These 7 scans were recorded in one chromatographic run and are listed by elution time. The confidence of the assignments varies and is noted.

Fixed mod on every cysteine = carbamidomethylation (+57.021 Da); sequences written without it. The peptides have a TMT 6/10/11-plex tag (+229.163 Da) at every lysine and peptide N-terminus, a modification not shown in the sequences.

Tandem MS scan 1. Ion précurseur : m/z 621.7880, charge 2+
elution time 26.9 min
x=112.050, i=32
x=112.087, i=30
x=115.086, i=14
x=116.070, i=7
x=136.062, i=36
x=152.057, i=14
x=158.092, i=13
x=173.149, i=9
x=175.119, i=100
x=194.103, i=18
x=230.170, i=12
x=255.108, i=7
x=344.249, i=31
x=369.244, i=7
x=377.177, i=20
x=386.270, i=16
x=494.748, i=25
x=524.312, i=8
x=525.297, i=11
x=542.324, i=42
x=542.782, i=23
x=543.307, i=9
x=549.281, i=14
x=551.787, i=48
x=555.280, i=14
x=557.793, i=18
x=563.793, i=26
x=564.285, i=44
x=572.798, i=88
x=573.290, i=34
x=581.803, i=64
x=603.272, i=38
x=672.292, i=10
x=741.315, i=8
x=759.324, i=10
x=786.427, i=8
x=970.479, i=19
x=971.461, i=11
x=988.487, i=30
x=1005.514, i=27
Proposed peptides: {"RSS(ph)PESDR": "98%"}
Calculated mass: 1241.5604 Da
Protein match: Zinc finger CCCH domain-containing protein 13 (ZC3H13, Q5T200)
Residues: 1277-1284
Fragment ions: 112.087 R-NH3 immonium, 158.092 y1-NH3, 175.119 y1, 230.170 cleaved tag, 377.177 y3, 386.270 b1, 542.324 b3-H3PO4, 572.798 precursor-H3PO4(2+), 603.272 y5, 672.292 y6-H3PO4, 759.324 y7-H3PO4, 970.479 b7-H3PO4

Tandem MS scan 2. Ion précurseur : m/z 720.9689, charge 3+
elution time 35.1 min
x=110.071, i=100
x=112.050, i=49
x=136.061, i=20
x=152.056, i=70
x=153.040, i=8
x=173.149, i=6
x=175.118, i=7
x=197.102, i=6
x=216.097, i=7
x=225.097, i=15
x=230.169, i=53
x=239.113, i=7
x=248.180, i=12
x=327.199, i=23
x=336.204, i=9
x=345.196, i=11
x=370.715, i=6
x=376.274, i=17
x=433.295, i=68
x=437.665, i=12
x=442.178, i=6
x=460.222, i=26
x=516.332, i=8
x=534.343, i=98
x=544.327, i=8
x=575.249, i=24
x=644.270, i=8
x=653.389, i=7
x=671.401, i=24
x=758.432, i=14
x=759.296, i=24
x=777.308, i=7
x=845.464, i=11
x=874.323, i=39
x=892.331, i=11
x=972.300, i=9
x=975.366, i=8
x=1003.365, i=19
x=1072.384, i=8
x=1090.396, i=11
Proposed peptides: {"DDDS(ph)DDESQSSHTGK": "98%"}
Calculated mass: 2159.8898 Da
Protein match: E3 UFM1-protein ligase 1 (UFL1, O94874)
Residues: 455-469
Fragment ions: 110.071 H immonium, 197.102 int SH-CO, 216.097 int SQ, 225.097 int SH, 230.169 cleaved tag, 239.113 int HT, 327.199 y4-H2O(2+), 336.204 y4(2+), 345.196 b1, 370.715 y5-H2O(2+), 376.274 y1, 433.295 y2, 460.222 b2, 516.332 y3-H2O, 534.343 y3, 575.249 b3, 644.270 b4-H3PO4, 653.389 y4-H2O, 671.401 y4, 758.432 y5, 759.296 b5-H3PO4, 845.464 y6, 874.323 b6-H3PO4, 972.300 b6, 1003.365 b7-H3PO4, 1090.396 b8-H3PO4

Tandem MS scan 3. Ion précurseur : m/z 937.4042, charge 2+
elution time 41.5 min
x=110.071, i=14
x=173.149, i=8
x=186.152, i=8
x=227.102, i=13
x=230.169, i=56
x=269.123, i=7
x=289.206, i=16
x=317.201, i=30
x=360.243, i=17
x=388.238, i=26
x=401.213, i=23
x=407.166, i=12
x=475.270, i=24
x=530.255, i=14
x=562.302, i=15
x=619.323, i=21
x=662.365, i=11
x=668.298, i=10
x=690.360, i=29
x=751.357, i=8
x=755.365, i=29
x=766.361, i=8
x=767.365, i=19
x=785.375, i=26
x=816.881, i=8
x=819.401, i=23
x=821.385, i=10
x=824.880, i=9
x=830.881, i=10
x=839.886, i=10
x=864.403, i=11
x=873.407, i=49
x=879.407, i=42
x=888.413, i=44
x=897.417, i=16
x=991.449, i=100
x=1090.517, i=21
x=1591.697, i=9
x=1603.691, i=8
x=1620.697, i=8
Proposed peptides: {"SASSGAEGDVSS(ph)EREP": "80%", "SASSGAEGDVS(ph)SEREP": "15%"}
Protein match: D-aminoacyl-tRNA deacylase 1 (DTD1, Q8TEA8)
Residues: 194-209
Fragment ions, taking the likeliest candidate: 227.102 y2-H2O, 230.169 cleaved tag, 289.206 a1, 317.201 b1, 360.243 a2, 388.238 b2, 401.213 y3, 475.270 b3, 530.255 y4, 562.302 b4, 619.323 b5, 662.365 a6, 690.360 b6, 766.361 b14-H3PO4(2+), 785.375 y7-H3PO4, 819.401 b7, 830.881 b15-H3PO4(2+), 888.413 precursor-H3PO4(2+), 991.449 b9, 1090.517 b10

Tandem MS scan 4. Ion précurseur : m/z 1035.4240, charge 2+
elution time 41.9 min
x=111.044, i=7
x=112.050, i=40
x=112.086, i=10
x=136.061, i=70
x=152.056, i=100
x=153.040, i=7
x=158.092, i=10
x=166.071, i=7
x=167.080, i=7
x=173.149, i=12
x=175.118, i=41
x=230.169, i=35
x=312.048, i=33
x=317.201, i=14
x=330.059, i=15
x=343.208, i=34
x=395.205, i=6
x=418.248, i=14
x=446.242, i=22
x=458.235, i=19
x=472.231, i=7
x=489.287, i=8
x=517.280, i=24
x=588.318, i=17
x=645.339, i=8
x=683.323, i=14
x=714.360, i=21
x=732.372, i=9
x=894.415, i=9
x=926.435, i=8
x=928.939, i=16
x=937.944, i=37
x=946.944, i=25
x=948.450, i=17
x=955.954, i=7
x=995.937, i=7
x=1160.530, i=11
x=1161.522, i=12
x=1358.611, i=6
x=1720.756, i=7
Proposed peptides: {"SEAAGS(ph)PDQGSTYS(ph)PAR": "70%", "SEAAGS(ph)PDQGS(ph)TYSPAR": "15%", "SEAAGS(ph)PDQGST(ph)YSPAR": "10%"}
Protein match: Chloride channel CLIC-like protein 1 (CLCC1, Q96S66)
Residues: 519-535
Fragment ions, taking the likeliest candidate: 112.086 R-NH3 immonium, 158.092 y1-NH3, 175.118 y1, 230.169 cleaved tag, 317.201 b1, 343.208 y3, 418.248 a2, 446.242 b2, 489.287 a3, 517.280 b3, 588.318 b4, 645.339 b5, 714.360 b6-H3PO4, 926.435 b8-H3PO4, 948.450 y9-H3PO4, 1160.530 y11-H3PO4

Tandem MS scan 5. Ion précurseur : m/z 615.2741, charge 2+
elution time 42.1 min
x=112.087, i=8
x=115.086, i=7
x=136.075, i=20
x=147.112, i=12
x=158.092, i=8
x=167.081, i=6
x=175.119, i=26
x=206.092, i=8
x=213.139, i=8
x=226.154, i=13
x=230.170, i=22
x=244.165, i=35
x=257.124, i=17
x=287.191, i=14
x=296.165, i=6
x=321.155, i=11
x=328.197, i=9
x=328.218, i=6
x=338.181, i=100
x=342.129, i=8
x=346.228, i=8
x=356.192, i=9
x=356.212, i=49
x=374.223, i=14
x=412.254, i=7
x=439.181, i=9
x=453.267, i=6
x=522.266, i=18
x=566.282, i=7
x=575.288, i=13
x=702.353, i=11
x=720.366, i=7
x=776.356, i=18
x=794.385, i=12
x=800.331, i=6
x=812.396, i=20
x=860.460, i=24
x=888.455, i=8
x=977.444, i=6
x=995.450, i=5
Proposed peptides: {"GS(ph)PPEDYR": "99%"}
Calculated mass: 1228.5328 Da
Protein match: RNA-binding protein 34 (RBM34, P42696)
Residues: 27-34
Fragment ions: 112.087 R-NH3 immonium, 136.075 Y immonium, 158.092 y1-NH3, 175.119 y1, 230.170 cleaved tag, 287.191 b1, 321.155 y2-NH3, 338.181 y2, 342.129 int PED, 356.212 b2-H3PO4, 439.181 int PPED, 453.267 b3-H3PO4, 566.282 precursor-H3PO4(2+), 776.356 y6, 794.385 b6-H3PO4

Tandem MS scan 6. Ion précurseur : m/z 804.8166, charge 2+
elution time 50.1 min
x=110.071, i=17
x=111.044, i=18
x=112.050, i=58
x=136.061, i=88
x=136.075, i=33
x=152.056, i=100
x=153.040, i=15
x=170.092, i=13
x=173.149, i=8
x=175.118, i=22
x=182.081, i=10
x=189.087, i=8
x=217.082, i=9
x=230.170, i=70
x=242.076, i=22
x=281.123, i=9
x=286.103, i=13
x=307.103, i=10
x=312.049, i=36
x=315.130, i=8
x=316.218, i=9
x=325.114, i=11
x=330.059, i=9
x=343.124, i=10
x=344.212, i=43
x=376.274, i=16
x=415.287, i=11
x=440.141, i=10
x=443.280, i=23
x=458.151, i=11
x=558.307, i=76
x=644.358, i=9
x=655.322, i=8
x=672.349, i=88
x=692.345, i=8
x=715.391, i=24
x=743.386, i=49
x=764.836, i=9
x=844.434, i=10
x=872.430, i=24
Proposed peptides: {"NVDNAEGSDTDY(ph)": "40%", "NVDNAEGS(ph)DTDY": "35%", "NVDNAEGSDT(ph)DY": "25%"}
Protein match: Probable E3 ubiquitin-protein ligase HERC1 (HERC1, Q15751)
Residues: 4850-4861
Fragment ions, taking the likeliest candidate: 136.075 Y immonium, 230.170 cleaved tag, 315.130 int NAE, 316.218 a1, 344.212 b1, 415.287 a2, 443.280 b2, 558.307 b3, 644.358 a4, 655.322 b4-NH3, 672.349 b4, 715.391 a5, 743.386 b5, 844.434 a6, 872.430 b6

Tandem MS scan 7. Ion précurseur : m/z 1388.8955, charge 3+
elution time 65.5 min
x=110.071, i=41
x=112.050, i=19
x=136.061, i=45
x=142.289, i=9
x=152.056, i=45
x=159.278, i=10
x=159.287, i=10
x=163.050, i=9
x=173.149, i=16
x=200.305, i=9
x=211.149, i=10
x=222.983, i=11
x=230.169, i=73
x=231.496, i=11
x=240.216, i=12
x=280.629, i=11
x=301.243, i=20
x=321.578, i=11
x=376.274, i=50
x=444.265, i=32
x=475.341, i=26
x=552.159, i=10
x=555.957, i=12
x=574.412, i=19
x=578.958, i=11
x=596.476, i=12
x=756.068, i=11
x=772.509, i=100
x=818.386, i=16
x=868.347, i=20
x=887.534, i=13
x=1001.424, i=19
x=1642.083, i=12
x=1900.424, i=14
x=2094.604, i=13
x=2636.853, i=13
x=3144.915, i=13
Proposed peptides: {"VDEEDS(ph)DEESHHDEM(ox)S(ph)EQEEELEDDPTVVK": "80%", "VDEEDS(ph)DEES(ph)HHDEM(ox)SEQEEELEDDPTVVK": "5%", "VDEEDSDEES(ph)HHDEM(ox)S(ph)EQEEELEDDPTVVK": "5%"}
Protein match: Mitochondrial transcription rescue factor 1 (MTRES1, Q9P0P8)
Residues: 101-130
Fragment ions, taking the likeliest candidate: 110.071 H immonium, 230.169 cleaved tag, 301.243 a1, 376.274 y1, 444.265 b2, 475.341 y2, 574.412 y3, 772.509 y5, 868.347 b13-H3PO4(2+), 887.534 y6, 1001.424 b7-H3PO4

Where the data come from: Sample organism: Homo sapiens. Cell lysates digested, labelled with tandem mass tags, phosphopeptides enriched by immobilized metal affinity chromatography (stepwise elution fractions); LC-MS/MS on a Q Exactive with MS2-based TMT quantitation. The proteins had been digested by trypsin. The mass spectrometer was Q Exactive.